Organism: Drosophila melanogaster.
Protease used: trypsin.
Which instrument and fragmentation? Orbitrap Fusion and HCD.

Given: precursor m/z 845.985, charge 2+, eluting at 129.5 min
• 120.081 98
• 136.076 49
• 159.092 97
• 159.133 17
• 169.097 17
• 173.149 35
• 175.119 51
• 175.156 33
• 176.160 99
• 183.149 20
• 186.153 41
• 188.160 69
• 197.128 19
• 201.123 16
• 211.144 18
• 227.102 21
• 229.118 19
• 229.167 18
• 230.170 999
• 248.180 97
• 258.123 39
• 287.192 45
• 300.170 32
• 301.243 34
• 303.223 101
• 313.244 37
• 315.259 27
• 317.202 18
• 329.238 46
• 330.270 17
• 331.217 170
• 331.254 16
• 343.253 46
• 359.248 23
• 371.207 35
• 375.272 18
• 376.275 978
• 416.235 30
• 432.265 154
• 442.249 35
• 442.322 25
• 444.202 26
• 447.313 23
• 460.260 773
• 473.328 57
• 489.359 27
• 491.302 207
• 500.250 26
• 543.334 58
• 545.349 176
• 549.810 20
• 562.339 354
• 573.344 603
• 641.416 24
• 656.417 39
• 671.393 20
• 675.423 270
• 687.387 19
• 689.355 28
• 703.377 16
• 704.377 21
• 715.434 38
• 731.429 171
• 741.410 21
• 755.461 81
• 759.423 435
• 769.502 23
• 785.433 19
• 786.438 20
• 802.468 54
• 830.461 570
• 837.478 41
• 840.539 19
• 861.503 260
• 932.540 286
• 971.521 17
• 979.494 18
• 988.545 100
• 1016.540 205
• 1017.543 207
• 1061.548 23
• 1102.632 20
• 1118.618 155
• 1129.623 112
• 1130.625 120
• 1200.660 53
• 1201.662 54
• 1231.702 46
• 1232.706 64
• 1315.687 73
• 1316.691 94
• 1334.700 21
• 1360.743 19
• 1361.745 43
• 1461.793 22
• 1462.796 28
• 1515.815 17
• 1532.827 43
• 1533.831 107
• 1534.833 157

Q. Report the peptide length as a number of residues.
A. It contains 10 residues.

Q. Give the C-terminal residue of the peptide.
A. K = lysine.

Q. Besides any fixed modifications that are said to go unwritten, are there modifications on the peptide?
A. Yes. Modification entry: a TMT 6/10/11-plex tag on the N-terminus and a TMT 6/10/11-plex tag on K10.

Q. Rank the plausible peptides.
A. (+229.16)-TELWAWLADK(+229.16) (near certain)

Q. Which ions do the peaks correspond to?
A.
- y1, 376.28
- y2, 491.30
- y3, 562.34
- y4, 675.42
- y5, 861.50
- y6, 932.54
- y7, 1118.62
- y8, 1231.70
- y9, 1360.74
- b1, 331.22
- b2, 460.26
- b3, 573.34
- b4, 759.42
- b5, 830.46
- b6, 1016.54
- b7, 1129.62
- b8, 1200.66
- b9, 1315.69
- y1-NH3, 359.25
- b2-H2O, 442.25
- b4-H2O, 741.41
- a1, 303.22
- a2, 432.27
- a3, 545.35
- a4, 731.43
- a5, 802.47
- a6, 988.55
- internal WA, 258.12
- internal LW, 300.17
- internal LWA, 371.21
- internal WAW, 444.20
- internal ELWA, 500.25
- imm W, 159.09
- whole tag, 230.17
- b6 iso1, 1017.54
- b7 iso1, 1130.63
- b8 iso1, 1201.66
- y8 iso1, 1232.71
- b9 iso1, 1316.69

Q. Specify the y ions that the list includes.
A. y1, y2, y3, y4, y5, y6, y7, y8 and y9.

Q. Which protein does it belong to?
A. Protein mini spindles (msps, Q9VEZ3), residues 996 to 1005 (other genes whose proteins hold it: 1).

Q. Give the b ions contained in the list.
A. b1, b2, b3, b4, b5, b6, b7, b8 and b9.